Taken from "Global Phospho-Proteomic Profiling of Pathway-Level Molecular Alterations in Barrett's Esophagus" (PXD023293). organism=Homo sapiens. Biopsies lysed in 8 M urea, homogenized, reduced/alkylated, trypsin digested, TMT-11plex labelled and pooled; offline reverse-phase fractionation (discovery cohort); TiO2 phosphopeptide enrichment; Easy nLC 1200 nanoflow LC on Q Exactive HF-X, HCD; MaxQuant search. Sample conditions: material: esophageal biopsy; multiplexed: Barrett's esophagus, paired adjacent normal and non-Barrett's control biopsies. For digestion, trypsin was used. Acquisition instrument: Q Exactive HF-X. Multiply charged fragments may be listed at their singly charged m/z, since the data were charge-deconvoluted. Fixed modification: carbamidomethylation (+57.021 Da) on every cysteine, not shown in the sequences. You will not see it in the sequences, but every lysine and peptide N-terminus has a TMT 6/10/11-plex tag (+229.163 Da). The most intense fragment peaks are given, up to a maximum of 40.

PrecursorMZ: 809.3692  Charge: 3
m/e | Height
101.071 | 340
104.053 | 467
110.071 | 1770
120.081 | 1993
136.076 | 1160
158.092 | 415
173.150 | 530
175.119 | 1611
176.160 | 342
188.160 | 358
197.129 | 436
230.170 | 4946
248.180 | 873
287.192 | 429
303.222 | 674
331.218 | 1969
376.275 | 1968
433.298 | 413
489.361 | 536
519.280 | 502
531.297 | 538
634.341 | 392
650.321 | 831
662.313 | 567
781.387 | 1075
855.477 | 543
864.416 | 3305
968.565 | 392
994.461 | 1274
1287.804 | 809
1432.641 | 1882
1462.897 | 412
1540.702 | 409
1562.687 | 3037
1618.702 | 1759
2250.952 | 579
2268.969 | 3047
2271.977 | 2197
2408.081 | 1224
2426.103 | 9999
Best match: TMGMVDIFNGDADLSGMTGSR with a sodium ion in place of a proton (+21.982 Da); the site is not settled (confidence 40%); none of these (confidence 60%)
Precursor neutral mass: 2425.086 Da
Peak assignments: {"M immonium": 104.053, "F immonium": 120.081, "y1-NH3": 158.092, "y1": 175.119, "cleaved tag": 230.170, "a1": 303.222, "b1": 331.218, "b3": 519.280, "b4": 650.321, "b6": 864.416, "y10": 994.461, "b11": 1432.641, "y15": 1562.687, "b13": 1618.702, "parent": 2426.103}